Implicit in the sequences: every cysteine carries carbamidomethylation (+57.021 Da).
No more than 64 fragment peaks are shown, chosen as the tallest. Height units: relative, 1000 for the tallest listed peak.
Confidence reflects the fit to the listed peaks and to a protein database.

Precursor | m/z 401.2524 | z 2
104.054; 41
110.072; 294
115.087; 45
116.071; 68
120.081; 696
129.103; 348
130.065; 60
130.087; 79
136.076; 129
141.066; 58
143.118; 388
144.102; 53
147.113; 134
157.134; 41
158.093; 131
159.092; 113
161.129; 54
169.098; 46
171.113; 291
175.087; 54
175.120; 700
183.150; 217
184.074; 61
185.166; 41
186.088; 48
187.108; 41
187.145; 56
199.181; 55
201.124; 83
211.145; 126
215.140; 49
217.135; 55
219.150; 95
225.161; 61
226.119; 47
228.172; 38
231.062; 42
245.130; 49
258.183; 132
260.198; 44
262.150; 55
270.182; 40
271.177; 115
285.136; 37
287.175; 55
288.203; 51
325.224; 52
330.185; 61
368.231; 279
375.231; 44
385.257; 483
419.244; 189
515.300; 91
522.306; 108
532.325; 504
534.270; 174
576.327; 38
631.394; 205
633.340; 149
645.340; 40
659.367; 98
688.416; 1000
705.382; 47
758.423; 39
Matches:
#1 IGVFPLR (prob. 99%)
Modifications: none | Calculated mass: 800.4909 Da | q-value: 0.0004 | Protein match: DNA topoisomerase 2 (NCU06338, V5IMJ3) | Position in protein: 659-665 | Taxon: Neurospora crassa | Precursor neutral mass: 800.490 Da | Stretches of unproven order: none
Annotated peaks:
104.054; 41 (?)
110.072; 294 (?)
115.087; 45 (?)
116.071; 68 (?)
120.081; 696 (immonium F)
129.103; 348 (?)
130.065; 60 (?)
130.087; 79 (?)
136.076; 129 (?)
141.066; 58 (?)
143.118; 388 (a2+)
144.102; 53 (?)
147.113; 134 (?)
157.134; 41 (?)
158.093; 131 (y1-NH3+)
159.092; 113 (?)
161.129; 54 (?)
169.098; 46 (?)
171.113; 291 (b2+)
175.087; 54 (?)
175.120; 700 (y1+)
183.150; 217 (internal PL-CO)
184.074; 61 (?)
185.166; 41 (?)
186.088; 48 (?)
187.108; 41 (?)
187.145; 56 (?)
199.181; 55 (?)
201.124; 83 (?)
211.145; 126 (internal PL)
215.140; 49 (?)
217.135; 55 (internal FP-CO)
219.150; 95 (?)
225.161; 61 (?)
226.119; 47 (?)
228.172; 38 (?)
231.062; 42 (?)
245.130; 49 (internal FP)
258.183; 132 (?)
260.198; 44 (?)
262.150; 55 (?)
270.182; 40 (b3+)
271.177; 115 (y2-NH3+)
285.136; 37 (?)
287.175; 55 (?)
288.203; 51 (y2+)
325.224; 52 (?)
330.185; 61 (?)
368.231; 279 (y3-NH3+)
375.231; 44 (?)
385.257; 483 (y3+)
419.244; 189 (?)
515.300; 91 (y4-NH3+)
522.306; 108 (?)
532.325; 504 (y4+)
534.270; 174 (?)
576.327; 38 (?)
631.394; 205 (y5+)
633.340; 149 (?)
645.340; 40 (?)
659.367; 98 (?)
688.416; 1000 (y6+)
705.382; 47 (?)
758.423; 39 (?)

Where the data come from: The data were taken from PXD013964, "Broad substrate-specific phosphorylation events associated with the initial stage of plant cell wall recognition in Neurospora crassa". Sample from Neurospora crassa. Experimental condition: strain: FGSC 2489; genotype: wild type; medium: Vogel's salts, pre-grown on 2% sucrose; treatment: cellobiose; dose: 0.5%; time: 2 minute. Cleavage enzyme: trypsin. Instrument of acquisition: Q Exactive.